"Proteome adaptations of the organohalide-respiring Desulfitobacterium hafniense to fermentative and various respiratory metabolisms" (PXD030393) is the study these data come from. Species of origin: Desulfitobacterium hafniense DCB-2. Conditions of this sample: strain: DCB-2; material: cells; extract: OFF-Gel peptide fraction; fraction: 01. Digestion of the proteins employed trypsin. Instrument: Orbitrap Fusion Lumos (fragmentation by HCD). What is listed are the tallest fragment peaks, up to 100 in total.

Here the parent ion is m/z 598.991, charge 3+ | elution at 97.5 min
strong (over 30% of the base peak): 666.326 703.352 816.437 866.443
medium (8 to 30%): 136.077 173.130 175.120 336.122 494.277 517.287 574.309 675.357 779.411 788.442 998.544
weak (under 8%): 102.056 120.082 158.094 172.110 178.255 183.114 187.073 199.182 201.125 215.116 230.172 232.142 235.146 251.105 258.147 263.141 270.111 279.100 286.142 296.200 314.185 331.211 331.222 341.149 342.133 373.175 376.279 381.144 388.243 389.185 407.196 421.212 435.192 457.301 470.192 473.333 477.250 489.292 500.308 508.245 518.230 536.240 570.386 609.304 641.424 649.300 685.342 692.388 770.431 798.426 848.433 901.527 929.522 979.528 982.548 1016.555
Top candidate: [TMT6plex]-TGEGELISLGDYVGR
Estimated confidence: 99%
Close rivals: none
Chemical formula: C75[13C]4H128N19[15N]O27; Calculated mass: 1793.9362 Da; Share of listed intensity explained: 91%; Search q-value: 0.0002; Source protein: Chaperone protein HtpG (htpG, Q24VT7); Taxon: Desulfitobacterium hafniense; Measured neutral mass: 1793.951 Da
Labelled peaks: 102.056 (imm E), 136.077 (imm Y), 158.094 (y1-17), 173.130 (int(IS-28)), 175.120 (y1), 183.114 (int(IS-18)), 187.073 (int(GE)), 201.125 (int(IS)), 215.116 (y2-17), 230.172 (whole tag), 232.142 (y2), 235.146 (int(YV-28)), 251.105 (int(DY-28)), 258.147 (int(SLG)), 263.141 (int(YV)), 279.100 (int(DY)), 286.142 (int(LGD)), 314.185 (y3-17), 331.211 (y3), 331.222 (b1), 336.122 (int(GDY)), 373.175 (int(SLGD)), 388.243 (b2), 435.192 (int(GDYV)), 477.250 (y4-17), 489.292 (a3), 494.277 (y4), 517.287 (b3), 574.309 (b4), 609.304 (y5), 649.300 (y6-17), 666.326 (y6), 675.357 (a5), 685.342 (b5-18), 703.352 (b5), 779.411 (y7), 788.442 (a6), 798.426 (b6-18), 816.437 (b6), 848.433 (y8-18), 866.443 (y8), 901.527 (a7), 929.522 (b7), 979.528 (y9), 998.544 (b8-18), 1016.555 (b8)